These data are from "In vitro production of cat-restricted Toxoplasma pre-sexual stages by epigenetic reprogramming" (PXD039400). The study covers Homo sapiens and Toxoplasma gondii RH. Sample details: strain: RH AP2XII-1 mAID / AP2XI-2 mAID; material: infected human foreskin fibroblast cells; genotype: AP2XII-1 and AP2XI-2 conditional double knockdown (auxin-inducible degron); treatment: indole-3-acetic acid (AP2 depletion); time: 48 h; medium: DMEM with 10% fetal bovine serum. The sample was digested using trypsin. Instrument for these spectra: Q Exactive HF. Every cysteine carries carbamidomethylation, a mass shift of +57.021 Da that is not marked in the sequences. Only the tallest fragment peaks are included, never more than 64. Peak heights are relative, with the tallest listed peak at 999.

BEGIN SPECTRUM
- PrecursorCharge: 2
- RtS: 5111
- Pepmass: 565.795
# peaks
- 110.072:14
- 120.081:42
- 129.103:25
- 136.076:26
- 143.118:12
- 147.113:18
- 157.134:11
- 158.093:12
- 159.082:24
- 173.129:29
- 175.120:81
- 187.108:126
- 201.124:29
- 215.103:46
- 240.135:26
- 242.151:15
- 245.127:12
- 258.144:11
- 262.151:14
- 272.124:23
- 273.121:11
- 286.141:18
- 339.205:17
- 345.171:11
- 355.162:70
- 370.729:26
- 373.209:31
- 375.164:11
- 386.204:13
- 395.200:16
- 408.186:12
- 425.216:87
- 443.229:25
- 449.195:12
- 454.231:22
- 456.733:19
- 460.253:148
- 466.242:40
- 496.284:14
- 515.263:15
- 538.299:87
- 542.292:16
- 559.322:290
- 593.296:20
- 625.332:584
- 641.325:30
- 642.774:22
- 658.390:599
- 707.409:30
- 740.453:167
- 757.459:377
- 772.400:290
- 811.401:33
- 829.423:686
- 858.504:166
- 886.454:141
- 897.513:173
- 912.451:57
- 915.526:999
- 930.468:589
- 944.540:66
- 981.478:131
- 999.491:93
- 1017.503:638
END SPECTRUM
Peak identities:
y1 +R	175.120
y2 +S	262.151
y3 +Y	425.216
y4 +I	538.299
y5 +S	625.332
y6 +F	772.400
y7 +G	829.423
y8 +T	930.468
y9 +S	1017.503
b2 +LS	201.124
b6	593.296
y1-NH3	158.093
y2-NH3	245.127
y3-NH3	408.186
y8-H2O	912.451
y8-H2O++	456.733
y9-H2O	999.491
a2	173.129
Imm-F	120.081
Imm-Y	136.076
Ranked matches:
* LSTGFSIYSR: very high, 99%
Formula: C51H79N13O16
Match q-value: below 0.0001
Observed mass: 1129.575 Da
Stretches of unproven order: none